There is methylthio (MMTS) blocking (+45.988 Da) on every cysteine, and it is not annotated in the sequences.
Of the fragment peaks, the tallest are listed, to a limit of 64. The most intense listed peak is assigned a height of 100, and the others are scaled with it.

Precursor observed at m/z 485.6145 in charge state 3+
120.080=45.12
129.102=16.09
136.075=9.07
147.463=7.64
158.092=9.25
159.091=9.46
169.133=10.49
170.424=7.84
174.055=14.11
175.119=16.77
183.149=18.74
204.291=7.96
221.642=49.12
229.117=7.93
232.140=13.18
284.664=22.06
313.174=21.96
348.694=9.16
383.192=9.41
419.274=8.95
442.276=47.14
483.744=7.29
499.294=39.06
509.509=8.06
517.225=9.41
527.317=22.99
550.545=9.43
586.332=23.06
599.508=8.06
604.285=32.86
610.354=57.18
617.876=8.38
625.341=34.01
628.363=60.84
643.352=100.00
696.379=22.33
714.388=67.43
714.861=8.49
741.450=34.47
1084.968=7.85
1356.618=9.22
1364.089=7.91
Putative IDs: {"KVDLATIAGSGPLGR": "almost certain, 99%"}
Molecular formula: C63H111N19O20 | Calculated monoisotopic mass: 1453.8253 Da | Mass error: -2.5 ppm | Intensity explained: 70% | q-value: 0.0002 | Observed mass: 1453.822 Da | Order not shown by the fragments: K1-A5, P12-L13
Fragment annotation:
158.092 → y1-NH3
175.119 → y1
221.642 → y4²⁺
229.117 → internal DL
232.140 → y2
284.664 → y6-H2O²⁺
313.174 → y7-H2O²⁺
348.694 → y8-H2O²⁺
442.276 → y4
499.294 → y5
527.317 → b5
586.332 → y6
610.354 → b6-H2O
625.341 → y7-H2O
628.363 → b6
643.352 → y7
696.379 → y8-H2O
714.388 → y8
741.450 → b7

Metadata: Derived from Marchantia polymorpha. Digestion: trypsin. How were the spectra acquired? On Orbitrap Exploris 480, using HCD.